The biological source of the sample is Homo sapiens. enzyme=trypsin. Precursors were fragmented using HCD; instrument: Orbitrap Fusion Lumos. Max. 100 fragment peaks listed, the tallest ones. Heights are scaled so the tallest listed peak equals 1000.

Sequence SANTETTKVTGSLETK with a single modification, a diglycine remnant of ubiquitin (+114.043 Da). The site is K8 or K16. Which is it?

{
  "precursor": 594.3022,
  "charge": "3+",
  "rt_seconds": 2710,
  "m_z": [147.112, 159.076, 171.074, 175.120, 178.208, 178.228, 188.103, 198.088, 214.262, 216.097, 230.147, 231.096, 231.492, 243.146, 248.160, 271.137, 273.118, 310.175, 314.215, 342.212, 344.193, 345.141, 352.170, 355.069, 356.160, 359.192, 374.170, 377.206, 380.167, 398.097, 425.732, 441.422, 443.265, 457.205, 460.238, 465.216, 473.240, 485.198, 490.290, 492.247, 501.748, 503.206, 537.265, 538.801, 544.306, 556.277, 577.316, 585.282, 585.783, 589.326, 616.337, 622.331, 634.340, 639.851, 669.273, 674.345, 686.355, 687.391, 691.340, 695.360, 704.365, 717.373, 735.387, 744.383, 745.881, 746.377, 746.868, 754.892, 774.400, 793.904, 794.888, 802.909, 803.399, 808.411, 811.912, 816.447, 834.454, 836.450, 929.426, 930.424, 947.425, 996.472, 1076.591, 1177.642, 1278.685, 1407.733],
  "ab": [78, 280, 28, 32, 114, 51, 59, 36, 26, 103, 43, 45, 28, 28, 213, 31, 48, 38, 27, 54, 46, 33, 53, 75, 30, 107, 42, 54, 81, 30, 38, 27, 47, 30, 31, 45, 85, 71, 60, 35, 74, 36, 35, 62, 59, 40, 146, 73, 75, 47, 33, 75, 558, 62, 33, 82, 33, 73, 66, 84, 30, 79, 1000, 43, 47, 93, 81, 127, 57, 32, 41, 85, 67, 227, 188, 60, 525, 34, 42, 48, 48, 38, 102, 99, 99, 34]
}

The modified site is K8, giving SANTETTK(gg)VTGSLETK. The site that agrees with y6 at 634.340, y7 at 735.387 and y8 at 834.454 is K8 and not K16.

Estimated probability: 99%
Annotation: 147.112 [y1], 159.076 [b2], 188.103 [internal NT-CO], 198.088 [internal NT-H2O], 216.097 [internal NT], 230.147 [y2-H2O], 231.096 [internal TE], 248.160 [y2], 273.118 [b3], 314.215 [internal K(gg)V-CO], 342.212 [internal K(gg)V], 344.193 [internal TK(gg)], 345.141 [internal NTE], 356.160 [b4-H2O], 359.192 [y3-H2O], 374.170 [b4], 377.206 [y3], 465.216 [b8-H2O^2], 485.198 [b5-H2O], 490.290 [y4], 503.206 [b5], 538.801 [y9^2], 544.306 [internal TTK(gg)V], 577.316 [y5], 589.326 [y10^2], 616.337 [y6-H2O], 634.340 [y6], 639.851 [y11^2], 695.360 [y12-H2O^2], 704.365 [y12^2], 717.373 [y7-H2O], 735.387 [y7], 745.881 [y13-H2O^2], 746.377 [y13-NH3^2], 754.892 [y13^2], 802.909 [y14-H2O^2], 803.399 [y14-NH3^2], 811.912 [y14^2], 816.447 [y8-H2O], 834.454 [y8], 929.426 [b8-H2O], 930.424 [b8-NH3], 947.425 [b8], 1076.591 [y9], 1177.642 [y10], 1278.685 [y11], 1407.733 [y12]